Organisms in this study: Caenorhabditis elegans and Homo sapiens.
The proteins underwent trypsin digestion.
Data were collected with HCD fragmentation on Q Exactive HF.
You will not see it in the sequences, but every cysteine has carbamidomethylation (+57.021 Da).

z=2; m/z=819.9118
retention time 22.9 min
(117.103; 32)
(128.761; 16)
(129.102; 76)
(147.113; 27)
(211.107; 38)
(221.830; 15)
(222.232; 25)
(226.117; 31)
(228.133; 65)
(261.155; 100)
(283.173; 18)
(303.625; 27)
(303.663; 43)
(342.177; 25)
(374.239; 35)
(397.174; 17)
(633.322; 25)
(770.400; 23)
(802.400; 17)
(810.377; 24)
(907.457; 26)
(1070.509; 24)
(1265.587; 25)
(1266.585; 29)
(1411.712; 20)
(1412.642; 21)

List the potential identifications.
VQNNLYHHCVINK (prob. 99%)

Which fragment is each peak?
- y1-H2O, 129.102
- y1, 147.113
- b2-NH3, 211.107
- b2, 228.133
- y2, 261.155
- b3, 342.177
- y3, 374.239
- y6, 770.400
- y7, 907.457
- y8, 1070.509
- b10, 1265.587
- b10 M+1, 1266.585
- y11, 1411.712

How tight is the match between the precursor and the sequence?
The mass error is -0.4 ppm, as the calculated m/z is 819.9121.

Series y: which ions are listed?
y1, y2, y3, y6, y7, y8 and y11.